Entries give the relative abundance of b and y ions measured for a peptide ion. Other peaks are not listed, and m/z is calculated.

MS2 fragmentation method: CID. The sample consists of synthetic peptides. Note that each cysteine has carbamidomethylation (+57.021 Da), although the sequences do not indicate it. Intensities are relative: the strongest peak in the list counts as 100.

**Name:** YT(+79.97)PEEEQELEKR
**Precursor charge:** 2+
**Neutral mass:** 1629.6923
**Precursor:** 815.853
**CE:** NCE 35
#MZ|I|ion
303.214|4|y2
545.341|1|y4
643.815|100|y10^2
674.383|1|y5
802.442|2|y6
931.484|3|y7
1060.527|2|y8
1286.622|2|y10
1328.493|1|b10

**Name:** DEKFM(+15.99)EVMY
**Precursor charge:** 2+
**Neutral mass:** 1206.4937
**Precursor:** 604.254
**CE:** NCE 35
#MZ|I|ion
182.081|24|y1
245.077|5|b2
313.122|53|y2
373.172|4|b3
412.190|6|y3
448.197|31|b7^2
482.219|10|y7^2
513.717|91|b8^2
520.240|5|b4
541.233|11|y4
546.741|2|y8^2
667.276|13|b5
688.268|4|y5
796.318|17|b6
835.336|8|y6
895.387|100|b7
963.431|10|y7
1026.427|100|b8

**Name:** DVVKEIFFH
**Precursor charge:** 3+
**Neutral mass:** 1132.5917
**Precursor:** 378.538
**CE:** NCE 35
#MZ|I|ion
215.103|12|b2
225.610|2|y3^2
303.145|2|y2
410.721|3|y6^2
450.214|6|y3
460.255|100|y7^2
571.309|2|b5